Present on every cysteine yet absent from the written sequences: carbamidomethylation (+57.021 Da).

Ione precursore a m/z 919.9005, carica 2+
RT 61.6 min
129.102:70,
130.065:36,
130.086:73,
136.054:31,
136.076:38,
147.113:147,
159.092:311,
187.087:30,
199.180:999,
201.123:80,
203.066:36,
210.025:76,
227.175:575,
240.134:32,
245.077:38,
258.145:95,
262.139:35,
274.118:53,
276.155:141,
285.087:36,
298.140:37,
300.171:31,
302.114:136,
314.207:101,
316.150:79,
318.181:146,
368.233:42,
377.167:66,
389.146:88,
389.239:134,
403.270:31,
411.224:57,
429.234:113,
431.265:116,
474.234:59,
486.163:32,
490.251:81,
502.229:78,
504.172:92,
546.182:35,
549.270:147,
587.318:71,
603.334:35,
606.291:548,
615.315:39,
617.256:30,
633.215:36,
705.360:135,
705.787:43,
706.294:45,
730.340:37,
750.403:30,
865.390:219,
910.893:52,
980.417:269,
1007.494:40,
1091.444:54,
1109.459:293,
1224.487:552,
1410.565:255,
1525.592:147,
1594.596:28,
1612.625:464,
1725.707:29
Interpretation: ILSDWDEDCVGCLEK, very high
Modifications: only the fixed ones | Elemental formula: C77H119N19O29S2 | Calculated monoisotopic mass: 1837.7863 Da | Error: +0.1 ppm | Share of listed intensity explained: 86% | Bonds covered: 14 of 14 | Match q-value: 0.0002 | Measured neutral mass: 1837.786 Da
Peak identities:
* 147.113 = y1
* 276.155 = y2
* 389.239 = y3
* 549.270 = y4
* 606.291 = y5
* 705.360 = y6
* 865.390 = y7
* 980.417 = y8
* 1109.459 = y9
* 1224.487 = y10
* 1410.565 = y11
* 705.787 = y11++
* 1525.592 = y12
* 1612.625 = y13
* 1725.707 = y14
* 227.175 = b2
* 314.207 = b3
* 429.234 = b4
* 615.315 = b5
* 730.340 = b6
* 129.102 = y1-H2O
* 130.086 = y1-NH3
* 258.145 = y2-H2O
* 1091.444 = y9-H2O
* 411.224 = b4-H2O
* 199.180 = a2
* 587.318 = a5
* 910.893 = prec-H2O++
* 201.123 = int. LS
* 203.066 = int. SD
* 245.077 = int. DE
* 274.118 = int. DW-CO
* 298.140 = int. LSD-H2O
* 302.114 = int. DW
* 316.150 = int. LSD
* 389.146 = int. SDW
* 502.229 = int. LSDW
* 504.172 = int. SDWD
* 546.182 = int. DWDE
* 159.092 = immonium W
* 706.294 = y11++ M+1

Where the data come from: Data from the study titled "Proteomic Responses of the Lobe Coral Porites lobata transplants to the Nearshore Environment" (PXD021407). The sample is from Porites lobata. Sample details: material: coral fragment; extract: host S9 post-mitochondrial protein fraction, tryptic digest. Protein cleavage by trypsin. Setup: Q Exactive, HCD.